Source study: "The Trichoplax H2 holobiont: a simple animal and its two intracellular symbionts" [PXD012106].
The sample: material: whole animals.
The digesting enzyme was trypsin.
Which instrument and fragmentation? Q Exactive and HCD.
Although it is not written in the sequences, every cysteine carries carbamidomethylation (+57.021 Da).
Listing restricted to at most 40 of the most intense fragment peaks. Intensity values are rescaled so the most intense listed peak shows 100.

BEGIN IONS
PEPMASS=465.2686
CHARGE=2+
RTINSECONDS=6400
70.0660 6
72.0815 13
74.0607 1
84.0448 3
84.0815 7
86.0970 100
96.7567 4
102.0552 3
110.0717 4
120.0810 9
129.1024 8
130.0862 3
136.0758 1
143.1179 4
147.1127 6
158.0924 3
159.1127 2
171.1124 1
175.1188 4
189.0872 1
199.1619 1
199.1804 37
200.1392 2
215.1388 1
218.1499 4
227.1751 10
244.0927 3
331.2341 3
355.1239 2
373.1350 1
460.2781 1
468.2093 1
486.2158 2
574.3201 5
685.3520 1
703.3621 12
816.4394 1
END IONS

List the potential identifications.
1) LLENELAK, probability 99%

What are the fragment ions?
E-H2O immonium at 84.04, K-NH3 immonium at 84.08, L/I immonium at 86.10, E immonium at 102.06, y1-H2O at 129.10, y1-NH3 at 130.09, y1 at 147.11, a2 at 199.18, y2-H2O at 200.14, y2 at 218.15, b2 at 227.18, EN internal at 244.09, y3 at 331.23, ENE-H2O internal at 355.12, ENE internal at 373.14, y4 at 460.28, LENE internal at 486.22, y5 at 574.32, y6-H2O at 685.35, y6 at 703.36, y7 at 816.44

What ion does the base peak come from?
Peak at m/z 86.0970, assigned L/I immonium: the immonium ion of leucine or isoleucine.

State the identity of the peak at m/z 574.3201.
m/z 574.3201 corresponds to y5, i.e. the last 5 residues (NELAK), charge 1+.

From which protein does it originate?
Uncharacterized protein (TRIADDRAFT_37427, B3RT97, Trichoplax adhaerens), residues 172 to 179.

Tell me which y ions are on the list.
y1, y2, y3, y4, y5, y6 and y7.